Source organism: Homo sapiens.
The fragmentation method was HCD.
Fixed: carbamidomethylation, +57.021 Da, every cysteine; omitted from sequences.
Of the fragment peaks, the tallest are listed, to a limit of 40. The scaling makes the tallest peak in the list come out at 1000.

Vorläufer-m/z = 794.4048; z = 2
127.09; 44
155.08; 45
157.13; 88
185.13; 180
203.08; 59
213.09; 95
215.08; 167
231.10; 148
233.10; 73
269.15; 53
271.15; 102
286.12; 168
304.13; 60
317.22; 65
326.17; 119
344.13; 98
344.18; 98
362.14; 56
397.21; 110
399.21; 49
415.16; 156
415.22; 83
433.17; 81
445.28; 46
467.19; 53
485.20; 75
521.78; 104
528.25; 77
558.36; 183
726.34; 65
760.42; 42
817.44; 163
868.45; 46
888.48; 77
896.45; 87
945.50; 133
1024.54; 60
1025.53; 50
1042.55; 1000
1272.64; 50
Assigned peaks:
317.22 y3
445.28 y4
558.36 y5
760.42 y7
817.44 y8
888.48 y9
945.50 y10
1042.55 y11
521.78 y11^2
1272.64 y13
185.13 b2
1024.54 y11-H2O
1025.53 y11-NH3
399.21 b4-H2O
528.25 b5-H2O
157.13 a2
127.09 internal PG-CO
155.08 internal PG
203.08 internal AM
213.09 internal TE-H2O
215.08 internal MT-H2O
231.10 internal TE
233.10 internal MT
286.12 internal AMT-H2O
304.13 internal AMT
344.13 internal MTE-H2O
362.14 internal MTE
433.17 internal AMTE
485.20 internal PGAGSD
Putative peptide: IAMTEPGAGSDLQGIK, probability 99%
Modifications: none | Chemical formula: C67H114N18O24S | Calculated monoisotopic mass: 1586.7974 Da | Precursor error: -1.5 ppm | Matched intensity: 78% | Bonds covered: 10 of 15 | Source protein: Long-chain specific acyl-CoA dehydrogenase, mitochondrial (ACADL, P28330) | Precursor neutral mass: 1586.795 Da